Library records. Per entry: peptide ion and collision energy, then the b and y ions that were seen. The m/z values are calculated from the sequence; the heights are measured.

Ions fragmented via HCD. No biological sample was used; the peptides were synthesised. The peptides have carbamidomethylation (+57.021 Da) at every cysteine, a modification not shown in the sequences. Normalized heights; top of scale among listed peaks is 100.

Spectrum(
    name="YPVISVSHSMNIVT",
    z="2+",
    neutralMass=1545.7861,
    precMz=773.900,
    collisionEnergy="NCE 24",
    ms2=[(120.0655, 2, "y(1)"), (219.1339, 13, "y(2)"), (261.1234, 7, "b(2)"), (360.1918, 11, "b(3)"), (473.2758, 6, "b(4)"), (485.7533, 1, "b(9)(2+)"), (551.2735, 2, "b(10)(2+)"), (560.3079, 2, "b(5)"), (594.3081, 4, "y(11)(2+)"), (608.2950, 73, "b(11)(2+)"), (659.3763, 2, "b(6)"), (664.8370, 100, "b(12)(2+)"), (692.3687, 3, "y(13)(2+)"), (714.3712, 39, "b(13)(2+)"), (888.4244, 2, "y(8)"), (970.4993, 2, "b(9)"), (1074.5248, 7, "y(10)"), (1101.5398, 4, "b(10)"), (1187.6089, 5, "y(11)"), (1215.5826, 16, "b(11)"), (1286.6772, 4, "y(12)"), (1328.6667, 18, "b(12)"), (1427.7351, 2, "b(13)")]
)

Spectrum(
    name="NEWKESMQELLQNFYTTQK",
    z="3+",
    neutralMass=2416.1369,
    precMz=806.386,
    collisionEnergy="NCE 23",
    ms2=[(147.1128, 10, "y(1)"), (244.0928, 20, "b(2)"), (275.1714, 10, "y(2)"), (376.2191, 25, "y(3)"), (430.1721, 11, "b(3)"), (451.2243, 1, "y(7)(2+)"), (477.2667, 43, "y(4)"), (515.2536, 19, "y(8)(2+)"), (517.2240, 9, "b(8)(2+)"), (558.2671, 3, "b(4)"), (571.7957, 20, "y(9)(2+)"), (581.7453, 100, "b(9)(2+)"), (628.3377, 12, "y(10)(2+)"), (638.2874, 91, "b(10)(2+)"), (640.3301, 38, "y(5)"), (687.3097, 5, "b(5)"), (692.8590, 4, "y(11)(2+)"), (694.8294, 43, "b(11)(2+)"), (756.8883, 5, "y(12)(2+)"), (758.8586, 25, "b(12)(2+)"), (774.3417, 6, "b(6)"), (787.3985, 34, "y(6)"), (815.8801, 22, "b(13)(2+)"), (822.4085, 1, "y(13)(2+)"), (889.4143, 33, "b(14)(2+)"), (901.4414, 74, "y(7)"), (905.3822, 8, "b(7)"), (970.9460, 10, "b(15)(2+)"), (994.4933, 4, "y(16)(2+)"), (1021.4698, 10, "b(16)(2+)"), (1029.5000, 89, "y(8)"), (1033.4408, 9, "b(8)"), (1087.5330, 17, "y(17)(2+)"), (1136.0229, 3, "b(18)(2+)"), (1142.5841, 42, "y(9)"), (1162.4834, 27, "b(9)"), (1255.6681, 8, "y(10)"), (1275.5674, 23, "b(10)"), (1384.7107, 5, "y(11)"), (1388.6515, 12, "b(11)")]
)

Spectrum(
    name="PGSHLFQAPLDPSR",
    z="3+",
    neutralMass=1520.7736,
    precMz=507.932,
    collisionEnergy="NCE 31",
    ms2=[(155.0815, 13, "b(2)"), (175.1190, 13, "y(1)"), (180.1055, 4, "y(3)(2+)"), (246.6319, 4, "b(5)(2+)"), (320.1661, 9, "b(6)(2+)"), (342.6874, 56, "y(6)(2+)"), (359.2037, 95, "y(3)"), (378.2060, 7, "y(7)(2+)"), (379.1725, 13, "b(4)"), (384.1954, 63, "b(7)(2+)"), (419.7140, 17, "b(8)(2+)"), (468.2403, 6, "b(9)(2+)"), (474.2307, 29, "y(4)"), (492.2565, 23, "b(5)"), (587.3148, 25, "y(5)"), (639.3250, 25, "b(6)"), (684.3569, 100, "y(12)(2+)"), (684.3675, 100, "y(6)"), (755.4046, 21, "y(7)"), (767.3835, 15, "b(7)"), (838.4206, 26, "b(8)"), (883.4632, 6, "y(8)")]
)

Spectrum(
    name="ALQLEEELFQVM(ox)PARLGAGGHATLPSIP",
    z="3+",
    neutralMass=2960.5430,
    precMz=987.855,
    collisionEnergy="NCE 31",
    ms2=[(116.0706, 100, "y(1)"), (185.1284, 24, "b(2)"), (229.1547, 6, "y(2)"), (313.1870, 66, "b(3)"), (413.2395, 30, "y(4)"), (426.2711, 14, "b(4)"), (555.3137, 14, "b(5)"), (684.3563, 5, "b(6)"), (813.3989, 20, "b(7)"), (926.4829, 14, "b(8)"), (1073.5514, 12, "b(9)"), (1139.6042, 5, "y(22)(2+)"), (1275.1627, 7, "b(24)(2+)"), (1323.6891, 6, "b(25)(2+)")]
)

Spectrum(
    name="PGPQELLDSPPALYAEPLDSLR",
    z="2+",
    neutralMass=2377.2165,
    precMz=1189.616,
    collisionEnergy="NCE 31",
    ms2=[(175.1190, 33, "y(1)"), (375.2350, 47, "y(3)"), (380.1928, 26, "b(4)"), (509.2354, 41, "b(5)"), (622.3195, 47, "b(6)"), (700.3988, 69, "y(6)"), (735.4036, 55, "b(7)"), (829.4414, 18, "y(7)"), (850.4305, 76, "b(8)"), (900.4785, 24, "y(8)"), (937.4625, 41, "b(9)"), (1112.5785, 32, "y(20)(2+)"), (1202.6052, 19, "b(12)"), (1344.7158, 23, "y(12)"), (1441.7686, 100, "y(13)"), (1528.8005, 76, "y(14)"), (1643.8275, 36, "y(15)"), (1756.9116, 20, "y(16)")]
)

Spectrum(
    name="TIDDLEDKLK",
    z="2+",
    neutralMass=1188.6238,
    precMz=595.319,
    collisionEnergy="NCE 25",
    ms2=[(147.1128, 7, "y(1)"), (215.1390, 33, "b(2)"), (260.1969, 3, "y(2)"), (330.1660, 8, "b(3)"), (388.2918, 7, "y(3)"), (430.7398, 1, "y(7)(2+)"), (445.1929, 6, "b(4)"), (488.2533, 21, "y(8)(2+)"), (503.3188, 4, "y(4)"), (544.7953, 8, "y(9)(2+)"), (558.2770, 1, "b(5)"), (632.3614, 9, "y(5)"), (687.3196, 1, "b(6)"), (745.4454, 8, "y(6)"), (802.3465, 4, "b(7)"), (860.4724, 13, "y(7)"), (930.4415, 1, "b(8)"), (975.4993, 100, "y(8)"), (1043.5255, 7, "b(9)"), (1088.5834, 1, "y(9)")]
)

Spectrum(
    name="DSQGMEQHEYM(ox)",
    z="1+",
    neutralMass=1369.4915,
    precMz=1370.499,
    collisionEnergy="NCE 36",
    ms2=[(166.0532, 7, "y(1)"), (203.0663, 2, "b(2)"), (329.1166, 11, "y(2)"), (331.1248, 4, "b(3)"), (388.1463, 24, "b(4)"), (458.1591, 3, "y(3)"), (519.1868, 20, "b(5)"), (595.2181, 69, "y(4)"), (648.2294, 24, "b(6)"), (723.2767, 12, "y(5)"), (776.2880, 18, "b(7)"), (852.3193, 9, "y(6)"), (913.3469, 81, "b(8)"), (983.3597, 3, "y(7)"), (1040.3812, 9, "y(8)"), (1042.3894, 100, "b(9)"), (1205.4528, 30, "b(10)"), (1255.4718, 4, "y(10)")]
)